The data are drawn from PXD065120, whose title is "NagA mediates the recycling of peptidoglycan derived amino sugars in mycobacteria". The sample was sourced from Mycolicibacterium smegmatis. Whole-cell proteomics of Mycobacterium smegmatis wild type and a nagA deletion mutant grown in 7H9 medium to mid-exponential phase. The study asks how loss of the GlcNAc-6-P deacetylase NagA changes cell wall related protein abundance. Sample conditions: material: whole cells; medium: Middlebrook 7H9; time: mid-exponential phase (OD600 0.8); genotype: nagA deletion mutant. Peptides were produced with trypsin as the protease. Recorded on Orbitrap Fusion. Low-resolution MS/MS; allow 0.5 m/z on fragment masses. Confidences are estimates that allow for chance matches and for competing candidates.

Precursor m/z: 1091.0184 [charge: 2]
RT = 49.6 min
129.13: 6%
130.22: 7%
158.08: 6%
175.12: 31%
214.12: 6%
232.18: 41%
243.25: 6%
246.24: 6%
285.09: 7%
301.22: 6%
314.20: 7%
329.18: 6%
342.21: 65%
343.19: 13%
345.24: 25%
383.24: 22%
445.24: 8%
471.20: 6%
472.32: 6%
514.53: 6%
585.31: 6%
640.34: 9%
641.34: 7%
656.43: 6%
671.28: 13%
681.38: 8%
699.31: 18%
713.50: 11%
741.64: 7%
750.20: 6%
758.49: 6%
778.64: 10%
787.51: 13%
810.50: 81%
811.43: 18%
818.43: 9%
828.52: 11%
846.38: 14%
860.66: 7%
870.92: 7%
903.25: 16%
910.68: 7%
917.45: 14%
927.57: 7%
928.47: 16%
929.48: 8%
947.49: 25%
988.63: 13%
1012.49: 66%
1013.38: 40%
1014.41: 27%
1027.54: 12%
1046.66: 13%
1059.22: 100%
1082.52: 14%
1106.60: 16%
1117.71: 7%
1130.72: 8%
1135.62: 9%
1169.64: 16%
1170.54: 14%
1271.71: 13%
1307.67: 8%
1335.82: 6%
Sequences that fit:
- GGFDGQHFAAM[Oxidation]VHPGPVDVAR, 0.99
Chemical formula: C96H141N29O28S
Calculated mass: 2180.0222 Da
Precursor error: +0.0 ppm
Explained intensity: 33%
Cleavages seen: 12 of 20
Species: Mycolicibacterium smegmatis
Order taken from the database: G1-D4, G5-H7, A10-M11, P16-D18
Identified fragments: [(158.08, "y1-NH3"), (175.12, "y1"), (246.24, "y2"), (345.24, "y3"), (656.43, "y6"), (671.28, "a7"), (681.38, "b7-H2O"), (699.31, "b7"), (713.50, "y7"), (810.50, "y8"), (811.43, "y8 M+1"), (818.43, "a8"), (828.52, "b8-H2O"), (846.38, "b8"), (903.25, "y17++"), (917.45, "b9"), (947.49, "y9"), (1046.66, "y10"), (1135.62, "b11"), (1335.82, "y13")]